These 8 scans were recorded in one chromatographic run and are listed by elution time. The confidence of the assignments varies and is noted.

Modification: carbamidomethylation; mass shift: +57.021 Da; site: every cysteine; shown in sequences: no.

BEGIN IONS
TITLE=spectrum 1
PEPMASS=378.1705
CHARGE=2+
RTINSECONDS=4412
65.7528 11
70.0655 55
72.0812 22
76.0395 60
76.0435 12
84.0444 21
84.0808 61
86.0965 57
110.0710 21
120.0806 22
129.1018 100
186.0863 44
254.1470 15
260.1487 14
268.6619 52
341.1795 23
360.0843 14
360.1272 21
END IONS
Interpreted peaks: y1 +G = 76.0395, b2 +AN = 186.0863, imm L/I = 86.0965
Candidate: ANITS(+79.97)LG [70%] / ANIT(+79.97)SLG [20%]

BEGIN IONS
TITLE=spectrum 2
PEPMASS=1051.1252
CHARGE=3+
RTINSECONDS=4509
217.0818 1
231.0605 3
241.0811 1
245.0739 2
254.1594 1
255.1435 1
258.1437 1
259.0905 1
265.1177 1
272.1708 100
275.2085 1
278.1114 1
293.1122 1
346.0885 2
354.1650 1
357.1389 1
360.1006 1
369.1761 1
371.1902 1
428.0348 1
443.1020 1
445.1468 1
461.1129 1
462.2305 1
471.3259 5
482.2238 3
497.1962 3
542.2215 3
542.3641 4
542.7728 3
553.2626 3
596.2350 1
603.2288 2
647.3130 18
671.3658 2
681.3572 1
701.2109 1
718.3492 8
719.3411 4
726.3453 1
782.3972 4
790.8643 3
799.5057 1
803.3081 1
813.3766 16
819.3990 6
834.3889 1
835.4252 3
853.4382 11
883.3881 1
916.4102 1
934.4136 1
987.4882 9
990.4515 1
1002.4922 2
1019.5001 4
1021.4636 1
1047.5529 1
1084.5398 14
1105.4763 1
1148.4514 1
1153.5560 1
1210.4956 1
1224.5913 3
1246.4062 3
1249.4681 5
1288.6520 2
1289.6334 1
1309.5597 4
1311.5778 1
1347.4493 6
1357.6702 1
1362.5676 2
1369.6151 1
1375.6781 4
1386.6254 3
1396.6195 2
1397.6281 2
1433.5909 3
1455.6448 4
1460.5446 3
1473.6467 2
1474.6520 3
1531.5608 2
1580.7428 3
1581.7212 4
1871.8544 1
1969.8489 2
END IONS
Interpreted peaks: y2 +PR = 272.1708, y5 +PYD = 647.3130, y6 +A = 718.3492, y7 +T = 819.3990, y9 +PA = 987.4882, y10 +P = 1084.5398, y10++ = 542.7728, b8 = 782.3972, b9 +A = 853.4382, b14 = 1386.6254, b15 +S = 1473.6467, y2-H2O = 254.1594, y2-NH3 = 255.1435, y11-H3PO4 = 1153.5560, y12-H3PO4 = 1224.5913, y16-H3PO4++ = 790.8643, y17-H3PO4++ = 834.3889, b9-H2O = 835.4252, b14-H3PO4 = 1288.6520, b15-H3PO4 = 1375.6781, b15-H2O = 1455.6448, b21-H3PO4 = 1969.8489, internal PSGD = 357.1389, internal PAEA = 369.1761, internal PSPAE = 482.2238, internal PSPAEA = 553.2626, b15 iso1 = 1474.6520
Candidate: ATKPSPAEAPS(+79.97)PTASPSGDAS(+79.97)PPATAPYDPR [80%]

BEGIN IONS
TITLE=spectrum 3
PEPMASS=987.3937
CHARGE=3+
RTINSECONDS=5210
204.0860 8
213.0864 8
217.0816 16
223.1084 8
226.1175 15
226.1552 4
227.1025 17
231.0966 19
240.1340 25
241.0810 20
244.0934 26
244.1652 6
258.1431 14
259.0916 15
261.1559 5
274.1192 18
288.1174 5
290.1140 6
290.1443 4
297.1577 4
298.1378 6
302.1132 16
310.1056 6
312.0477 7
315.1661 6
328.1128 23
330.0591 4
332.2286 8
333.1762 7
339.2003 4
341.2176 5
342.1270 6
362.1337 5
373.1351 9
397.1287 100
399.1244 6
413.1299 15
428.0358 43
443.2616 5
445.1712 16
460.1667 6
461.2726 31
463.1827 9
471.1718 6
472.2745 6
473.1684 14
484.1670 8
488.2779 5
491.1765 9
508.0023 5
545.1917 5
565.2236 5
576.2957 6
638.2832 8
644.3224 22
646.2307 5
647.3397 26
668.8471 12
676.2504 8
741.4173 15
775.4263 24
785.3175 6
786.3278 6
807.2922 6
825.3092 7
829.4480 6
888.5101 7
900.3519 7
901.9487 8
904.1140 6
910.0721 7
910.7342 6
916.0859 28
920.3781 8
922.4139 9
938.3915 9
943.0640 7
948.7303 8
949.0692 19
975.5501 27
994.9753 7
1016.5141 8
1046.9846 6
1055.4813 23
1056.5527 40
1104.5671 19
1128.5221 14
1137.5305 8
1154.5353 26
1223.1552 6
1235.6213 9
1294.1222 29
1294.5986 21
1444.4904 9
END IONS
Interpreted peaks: y3 +GKK = 332.2286, y4 +E = 461.2726, y5 +D = 576.2957, y6 +A = 647.3397, y7 +K = 775.4263, y8 +L = 888.5101, y9 +S = 975.5501, y9++ = 488.2779, y11 +ME = 1235.6213, y12++ +T = 668.8471, y16++ = 901.9487, y18++ +GE = 994.9753, b2 +EE = 259.0916, y4-H2O = 443.2616, y6-H2O++ = 315.1661, y21-H3PO4++ = 1137.5305, b2-H2O = 241.0810, b3-H3PO4 = 328.1128, b4-H3PO4 = 491.1765, a2 = 231.0966, internal ADEG = 373.1351
Candidate: EES(+79.97)YES(+79.97)SGEHESLTMESLKADEGKK [50%] / EES(+79.97)YESS(+79.97)GEHESLTMESLKADEGKK [35%] / EESYES(+79.97)S(+79.97)GEHESLTMESLKADEGKK [10%]

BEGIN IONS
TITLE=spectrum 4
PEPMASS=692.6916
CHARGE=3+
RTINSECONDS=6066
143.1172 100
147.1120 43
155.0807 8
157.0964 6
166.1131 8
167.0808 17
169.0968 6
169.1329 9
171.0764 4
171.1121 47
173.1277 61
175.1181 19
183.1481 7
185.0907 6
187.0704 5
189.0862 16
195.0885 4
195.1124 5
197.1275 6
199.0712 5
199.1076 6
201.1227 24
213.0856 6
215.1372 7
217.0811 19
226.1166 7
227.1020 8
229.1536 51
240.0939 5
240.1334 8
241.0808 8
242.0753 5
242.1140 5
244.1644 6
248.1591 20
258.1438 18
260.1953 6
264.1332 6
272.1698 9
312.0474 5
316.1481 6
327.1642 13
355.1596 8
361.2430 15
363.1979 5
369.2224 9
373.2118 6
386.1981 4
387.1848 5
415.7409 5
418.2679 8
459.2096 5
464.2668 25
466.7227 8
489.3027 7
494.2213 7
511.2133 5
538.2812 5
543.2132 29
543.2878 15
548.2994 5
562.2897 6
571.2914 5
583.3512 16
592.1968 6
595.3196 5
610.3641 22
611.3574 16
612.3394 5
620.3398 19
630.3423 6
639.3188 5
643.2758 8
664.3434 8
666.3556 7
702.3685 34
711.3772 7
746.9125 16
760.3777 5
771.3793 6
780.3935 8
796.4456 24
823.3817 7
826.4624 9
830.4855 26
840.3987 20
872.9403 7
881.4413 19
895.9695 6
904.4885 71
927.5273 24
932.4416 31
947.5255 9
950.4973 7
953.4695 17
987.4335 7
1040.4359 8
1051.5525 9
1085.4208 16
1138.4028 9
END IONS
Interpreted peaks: y1 +K = 147.1120, y2 +I = 260.1953, y4 +SA = 418.2679, y5 +A = 489.3027, y6 +M = 620.3398, y8++ +PI = 415.7409, y9 +P = 927.5273, y9++ = 464.2668, y14++ = 760.3777, y18++ = 953.4695, b2 +AV = 171.1121, b3 +S = 258.1438, b4 +E = 387.1848, y4-NH3++ = 201.1227, y15-H3PO4++ = 746.9125, y16-H3PO4++ = 796.4456, y18-H3PO4++ = 904.4885, b3-H2O = 240.1334, b10-H3PO4 = 950.4973, b11-H3PO4 = 1051.5525, a2 = 143.1172, internal VSE = 316.1481, internal PIMASA = 571.2914
Candidate: AVSEVARPAS(+79.97)TPPIMASAIK [60%] / AVSEVARPAST(+79.97)PPIMASAIK [40%]

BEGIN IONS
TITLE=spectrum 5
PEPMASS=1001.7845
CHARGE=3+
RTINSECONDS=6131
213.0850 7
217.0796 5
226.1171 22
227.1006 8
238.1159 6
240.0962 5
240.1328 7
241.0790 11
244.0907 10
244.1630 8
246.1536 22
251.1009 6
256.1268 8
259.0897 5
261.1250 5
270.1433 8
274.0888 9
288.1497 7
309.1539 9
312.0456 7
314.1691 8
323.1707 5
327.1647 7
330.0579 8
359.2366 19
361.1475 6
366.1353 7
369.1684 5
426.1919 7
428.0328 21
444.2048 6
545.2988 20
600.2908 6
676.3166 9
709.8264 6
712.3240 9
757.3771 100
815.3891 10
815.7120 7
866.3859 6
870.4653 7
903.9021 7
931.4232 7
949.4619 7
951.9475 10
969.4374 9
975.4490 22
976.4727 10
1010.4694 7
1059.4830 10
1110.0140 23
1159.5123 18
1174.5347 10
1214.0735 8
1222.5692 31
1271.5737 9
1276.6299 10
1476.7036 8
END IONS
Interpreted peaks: y2 +AR = 246.1536, y3 +L = 359.2366, y5 +AD = 545.2988, y7 +PD = 757.3771, y8 +L = 870.4653, y11 +YDK = 1276.6299, y13 +AE = 1476.7036, y18++ = 975.4490, y24++ = 1271.5737, b3 +LSS = 288.1497, y20-H3PO4++ = 1059.4830, y21-H3PO4++ = 1110.0140, y24-H3PO4++ = 1222.5692, b3-H2O = 270.1433, b5-H2O = 444.2048, internal PD = 213.0850, internal PGA = 226.1171, internal PGAT = 327.1647
Candidate: LSSSSPGATVS(+79.97)PSSSDAEYDKLPDADLAR [85%] / LSSSSPGAT(+79.97)VSPSSSDAEYDKLPDADLAR [5%]

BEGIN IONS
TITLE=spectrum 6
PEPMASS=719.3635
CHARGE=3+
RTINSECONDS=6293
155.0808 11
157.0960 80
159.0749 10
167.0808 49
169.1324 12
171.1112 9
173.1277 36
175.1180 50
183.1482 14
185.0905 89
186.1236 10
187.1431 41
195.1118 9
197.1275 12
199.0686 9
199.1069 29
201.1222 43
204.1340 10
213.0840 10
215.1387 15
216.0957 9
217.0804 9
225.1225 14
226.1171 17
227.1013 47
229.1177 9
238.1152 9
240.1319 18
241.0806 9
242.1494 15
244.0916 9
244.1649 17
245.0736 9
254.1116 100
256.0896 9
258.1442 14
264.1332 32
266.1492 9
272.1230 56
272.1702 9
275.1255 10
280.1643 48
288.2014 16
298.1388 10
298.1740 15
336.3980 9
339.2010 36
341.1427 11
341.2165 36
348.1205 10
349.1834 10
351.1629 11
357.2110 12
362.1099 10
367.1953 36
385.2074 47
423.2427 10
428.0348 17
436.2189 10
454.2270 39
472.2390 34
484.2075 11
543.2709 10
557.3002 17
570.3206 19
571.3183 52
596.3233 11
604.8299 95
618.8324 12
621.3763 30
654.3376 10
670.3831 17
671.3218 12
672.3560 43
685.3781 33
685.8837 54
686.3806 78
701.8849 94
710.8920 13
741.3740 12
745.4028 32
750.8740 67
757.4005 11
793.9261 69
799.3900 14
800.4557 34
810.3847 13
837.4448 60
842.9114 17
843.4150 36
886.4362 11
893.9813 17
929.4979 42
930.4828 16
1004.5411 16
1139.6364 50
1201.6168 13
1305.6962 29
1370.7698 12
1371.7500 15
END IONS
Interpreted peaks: y1 +R = 175.1180, y5 = 571.3183, y6 +T = 672.3560, y7 +K = 800.4557, y8 +E = 929.4979, y10 +PI = 1139.6364, y10++ = 570.3206, y13++ +PPS(+79.97) = 750.8740, y15++ +PS = 842.9114, y16++ +S = 886.4362, b2 +SP = 185.0905, b3 +S = 272.1230, b4 +L = 385.2074, b5 +S = 472.2390, y11-H3PO4++ = 604.8299, y12-H3PO4 = 1305.6962, y13-H3PO4++ = 701.8849, y14-H3PO4++ = 745.4028, y15-H3PO4++ = 793.9261, y16-H3PO4++ = 837.4448, y17-H3PO4++ = 893.9813, b2-H2O = 167.0808, b3-H2O = 254.1116, b4-H2O = 367.1953, b5-H2O = 454.2270, a2 = 157.0960, a4 = 357.2110, internal LG = 171.1112, internal SL-CO = 173.1277, internal PP = 195.1118, internal TP = 199.1069, internal SL = 201.1222, internal EK-H2O = 240.1319, internal EK = 258.1442, internal PSL-H2O = 280.1643, internal PSL = 298.1740, internal PPS(+79.97) = 362.1099
Candidate: SPSLSPSPPS(+79.97)PIEKTPLGER [45%] / SPSLSPSPPS(+79.97)PLEKTPLGER [45%]

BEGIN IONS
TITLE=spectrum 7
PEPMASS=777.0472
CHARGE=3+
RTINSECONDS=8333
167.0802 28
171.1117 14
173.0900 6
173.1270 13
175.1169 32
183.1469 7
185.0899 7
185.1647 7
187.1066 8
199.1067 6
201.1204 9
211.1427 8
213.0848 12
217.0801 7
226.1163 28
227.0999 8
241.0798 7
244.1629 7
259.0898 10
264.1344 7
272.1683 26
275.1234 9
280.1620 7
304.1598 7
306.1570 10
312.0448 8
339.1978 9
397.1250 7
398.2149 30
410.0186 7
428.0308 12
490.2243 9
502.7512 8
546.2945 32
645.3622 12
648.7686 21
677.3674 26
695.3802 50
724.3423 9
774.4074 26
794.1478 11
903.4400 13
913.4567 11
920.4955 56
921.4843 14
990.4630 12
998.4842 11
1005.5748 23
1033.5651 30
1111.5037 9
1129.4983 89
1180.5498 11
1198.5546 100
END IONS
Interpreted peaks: y1 +R = 175.1169, y5 = 546.2945, y6 +V = 645.3622, y7 +E = 774.4074, y8 +E = 903.4400, y11++ +PS(+79.97)E = 648.7686, b3 +LFH = 398.2149, b6 +PSL = 695.3802, b8 +PQ = 920.4955, b9 +L = 1033.5651, y11-H3PO4 = 1198.5546, b6-H2O = 677.3674, a9 = 1005.5748, internal PS-H2O = 167.0802, internal LG = 171.1117, internal SL-CO = 173.1270, internal LP-CO = 183.1469, internal PS = 185.0899, internal SL = 201.1204, internal LP = 211.1427, internal PQ = 226.1163, internal EE-H2O = 241.0798, internal EE = 259.0898, internal LPQ = 339.1978
Candidate: LFHPSLPQLPS(+79.97)EEEVNSLGR [90%]

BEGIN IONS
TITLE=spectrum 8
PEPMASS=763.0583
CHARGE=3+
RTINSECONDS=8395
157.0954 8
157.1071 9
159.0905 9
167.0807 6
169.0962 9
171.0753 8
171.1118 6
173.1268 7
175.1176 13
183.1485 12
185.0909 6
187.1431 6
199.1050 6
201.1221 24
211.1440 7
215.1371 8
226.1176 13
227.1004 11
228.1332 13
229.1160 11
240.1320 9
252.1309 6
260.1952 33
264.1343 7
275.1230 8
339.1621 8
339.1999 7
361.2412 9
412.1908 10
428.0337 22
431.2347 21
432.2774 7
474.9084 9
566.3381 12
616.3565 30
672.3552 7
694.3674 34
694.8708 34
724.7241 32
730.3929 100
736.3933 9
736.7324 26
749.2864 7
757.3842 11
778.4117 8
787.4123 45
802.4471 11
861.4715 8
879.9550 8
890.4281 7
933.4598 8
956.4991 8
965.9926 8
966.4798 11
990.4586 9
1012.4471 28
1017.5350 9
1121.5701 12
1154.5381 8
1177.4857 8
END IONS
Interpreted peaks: y2 +LK = 260.1952, y3 +T = 361.2412, y4 +A = 432.2774, y6 +PS = 616.3565, y7 +W = 802.4471, b7 = 861.4715, b7++ = 431.2347, b13-H3PO4++ = 694.3674, b14-H3PO4++ = 787.4123, prec-H3PO4+++ = 730.3929, prec-NH3+++ = 757.3842, imm W = 159.0905, b13-H3PO4++ iso1 = 694.8708
Candidate: RPPQRPEGLLS(+79.97)SSWPSATLK [35%] / RPPQRPEGLLSSS(+79.97)WPSATLK [30%] / RPPQRPEGLLSS(+79.97)SWPSATLK [25%]

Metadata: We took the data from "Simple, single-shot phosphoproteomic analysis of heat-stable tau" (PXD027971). Organisms in this study: Macaca mulatta and Rattus norvegicus. The study develops an antibody-free, single-shot LC-MS/MS method to profile phosphorylation across the whole heat-stable tau protein, first in young versus aged rat frontal cortex and then in rhesus macaque prefrontal cortex. Macaques of different ages, young (<18 years) and aged (>18 years), including an aged animal with known low tau phosphorylation, were analysed. Each sample was run as total lysate and after TiO2 phosphopeptide enrichment, using either DTT or TCEP reduction. Experimental condition: material: dorsolateral prefrontal cortex; time: 28.6 years of age; age group: aged; extract: heat-stable fraction, TiO2 phosphopeptide enrichment. Protease for the digest: trypsin. Instrument = Q Exactive.